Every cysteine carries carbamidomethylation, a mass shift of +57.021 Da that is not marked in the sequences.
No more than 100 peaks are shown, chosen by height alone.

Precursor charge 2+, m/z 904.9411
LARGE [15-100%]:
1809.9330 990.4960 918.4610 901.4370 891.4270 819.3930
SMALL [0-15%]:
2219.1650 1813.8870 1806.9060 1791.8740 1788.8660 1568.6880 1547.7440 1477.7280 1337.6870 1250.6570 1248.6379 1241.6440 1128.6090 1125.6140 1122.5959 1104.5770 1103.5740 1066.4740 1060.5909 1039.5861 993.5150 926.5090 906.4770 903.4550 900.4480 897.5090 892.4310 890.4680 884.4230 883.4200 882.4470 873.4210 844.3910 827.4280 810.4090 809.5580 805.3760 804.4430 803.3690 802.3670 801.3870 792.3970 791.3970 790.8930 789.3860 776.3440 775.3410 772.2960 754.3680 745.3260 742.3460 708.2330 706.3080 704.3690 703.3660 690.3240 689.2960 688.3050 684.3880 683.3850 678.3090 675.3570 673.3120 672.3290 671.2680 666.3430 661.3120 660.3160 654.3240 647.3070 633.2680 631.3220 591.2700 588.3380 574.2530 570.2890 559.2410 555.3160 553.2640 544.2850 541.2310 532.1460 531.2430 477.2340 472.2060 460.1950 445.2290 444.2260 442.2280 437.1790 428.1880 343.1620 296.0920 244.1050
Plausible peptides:
#1 DLNESFLVPM[Oxidation]NSDALK: probable, 90%
Modifications: oxidation on M10
Chemical formula: C78H125N19O28S
Precursor mass error: +0.8 ppm
Bonds covered: 7 of 15
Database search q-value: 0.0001
Observed mass: 1807.868 Da
Assigned peaks: 891.4270 -> y8; 990.4960 -> y9; 1103.5740 -> y10; 1250.6570 -> y11; 1337.6870 -> y12; 790.8930 -> y14^2; 343.1620 -> b3; 472.2060 -> b4; 559.2410 -> b5; 706.3080 -> b6; 819.3930 -> b7; 918.4610 -> b8; 827.4280 -> y8-64; 873.4210 -> y8-18; 1039.5861 -> y10-64; 541.2310 -> b5-18; 688.3050 -> b6-18; 801.3870 -> b7-18; 802.3670 -> b7-17; 900.4480 -> b8-18; 901.4370 -> b8-17; 531.2430 -> a5; 678.3090 -> a6; 791.3970 -> a7; 890.4680 -> a8; 477.2340 -> ESFL internal; 803.3690 -> b7-17 isotope; 892.4310 -> y8 isotope; 1104.5770 -> y10 isotope

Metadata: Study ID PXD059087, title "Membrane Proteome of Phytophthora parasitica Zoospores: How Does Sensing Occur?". The material is from Phytophthora nicotianae. Flagella and cell bodies separated, membrane proteins enriched (Mem-PER kit), SDS-PAGE gel bands trypsin-digested, C18 desalted; nanoElute C18 Aurora column, timsTOF Pro, positive DDA-PASEF, PEAKS label-free quantification. The sample: material: zoospore flagella membrane fraction; time: zoospore stage; medium: V8 liquid medium, then 2% water agar for 7 days, zoospores released in water; extract: membrane-enriched (Mem-PER), SDS-PAGE gel band in-gel tryptic digest. The digestion used trypsin. Measured on timsTOF Pro.